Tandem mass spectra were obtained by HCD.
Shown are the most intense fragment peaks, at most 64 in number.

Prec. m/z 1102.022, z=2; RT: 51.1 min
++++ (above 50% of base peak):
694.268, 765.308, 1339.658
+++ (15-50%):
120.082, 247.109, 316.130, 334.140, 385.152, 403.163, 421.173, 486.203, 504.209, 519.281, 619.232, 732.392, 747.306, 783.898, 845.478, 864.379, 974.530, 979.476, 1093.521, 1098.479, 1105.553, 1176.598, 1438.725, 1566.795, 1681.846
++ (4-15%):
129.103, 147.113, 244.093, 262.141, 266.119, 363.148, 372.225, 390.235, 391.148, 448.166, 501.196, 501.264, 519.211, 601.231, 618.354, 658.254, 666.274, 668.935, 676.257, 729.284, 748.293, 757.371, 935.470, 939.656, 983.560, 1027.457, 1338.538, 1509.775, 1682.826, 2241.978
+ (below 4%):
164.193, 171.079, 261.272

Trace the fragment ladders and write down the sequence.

Precursor at m/z 1102.022 and 2+, hence neutral mass 2202.029 Da.

y ladder as read from the C-terminus, with water plus a proton (19.018) as the base:
y1 147.113: +128.095 = K
y2 262.141: +115.028 = D
y3 390.235: +128.094 = K
y4 519.281: +129.046 = E
y5 618.354: +99.073 = V
y6 732.392: +114.038 = N
y7 845.478: +113.086 = L/I
y8 974.530: +129.052 = E
y9 1105.553: +131.023 = M
y10 1176.598: +71.045 = A
y11 1339.658: +163.060 = Y
y12 1438.725: +99.067 = V
y13 1509.775: +71.050 = A
y14 1566.795: +57.020 = G
The gap from the last y ion to the whole peptide (MH+) is 636.24, which corresponds to residues not identified by this step

b series, reading in from the N-terminus, initial value a proton (1.007):
b2 247.109: +246.102 = possibly M(+15.99) + V (order not shown)
b3 334.140: +87.031 = S
b4 421.173: +87.033 = S
b(n) 694.268: +273.095 = possibly C(+57.02) + L/I, or S + W (order not shown)
b(n) 765.308: +71.040 = A
b(n) 864.379: +99.071 = V
b(n) 1027.457: +163.078 = Y
b(n) 1098.479: +71.022 = A

Across the two ladders, b 421.173 to the complement of y 1566.795: 216.08 = possibly D + T, or E + S (order not shown)

Result: [246.102 Da]SS[216.08 Da]GAVYAMELNVEKDK, incomplete where a mass is shown. L = Leu or Ile.

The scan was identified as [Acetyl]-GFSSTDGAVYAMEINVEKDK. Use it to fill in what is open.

[Acetyl]-GF accounts for the 246.102 gap (calc. 246.100).
TD accounts for the 216.08 gap (calc. 216.075).
Its calculated mass is 2202.015 Da, and the precursor gives 2202.029.

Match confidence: 99%
Annotation: y1 at 147.113 | y2 at 262.141 | y3 at 390.235 | y4 at 519.281 | y5 at 618.354 | y6 at 732.392 | y7 at 845.478 | y8 at 974.530 | y9 at 1105.553 | y10 at 1176.598 | y11 at 1339.658 | y12 at 1438.725 | y13 at 1509.775 | y14 at 1566.795 | y14²⁺ at 783.898 | b2 at 247.109 | b3 at 334.140 | b4 at 421.173 | b7 at 694.268 | b8 at 765.308 | b9 at 864.379 | b10 at 1027.457 | b11 at 1098.479 | y1-H2O at 129.103 | y3-H2O at 372.225 | y4-H2O at 501.264 | b3-H2O at 316.130 | b4-H2O at 403.163 | b5-H2O at 504.209 | b6-H2O at 619.232 | b7-H2O at 676.257 | b8-H2O at 747.306 | a7 at 666.274 | prec-NH3²⁺ at 1093.521 | internal-DGA at 244.093 | internal-SSTD at 391.148 | Imm-F at 120.082